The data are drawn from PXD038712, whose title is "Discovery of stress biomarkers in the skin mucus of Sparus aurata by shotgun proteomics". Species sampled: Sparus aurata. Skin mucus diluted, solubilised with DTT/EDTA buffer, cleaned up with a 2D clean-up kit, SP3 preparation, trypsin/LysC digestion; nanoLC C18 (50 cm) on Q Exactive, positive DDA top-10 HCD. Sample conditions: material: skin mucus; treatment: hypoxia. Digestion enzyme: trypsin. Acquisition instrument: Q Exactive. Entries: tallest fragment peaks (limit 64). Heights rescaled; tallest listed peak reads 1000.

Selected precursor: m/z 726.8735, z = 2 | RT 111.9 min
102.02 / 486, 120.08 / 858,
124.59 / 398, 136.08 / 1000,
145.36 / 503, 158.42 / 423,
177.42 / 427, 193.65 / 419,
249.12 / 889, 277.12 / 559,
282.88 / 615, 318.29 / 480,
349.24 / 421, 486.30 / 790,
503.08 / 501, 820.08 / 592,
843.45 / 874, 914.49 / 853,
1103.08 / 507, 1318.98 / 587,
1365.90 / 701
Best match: EFYVALEDLPTR
Assignment confidence: very likely
Close rivals: n/a
Calculated mass: 1451.7296 Da; Precursor error: +1.9 ppm; Bond coverage: 4 of 11; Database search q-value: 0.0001; Protein match: DNA replication licensing factor MCM6 (MCM6, A0A671TUN1); Protein positions: 110-121
Marked peaks:
* 136.08 = immonium Y
* 249.12 = a2
* 843.45 = y7
* 120.08 = immonium F
* 914.49 = y8
* 486.30 = y4
* 277.12 = b2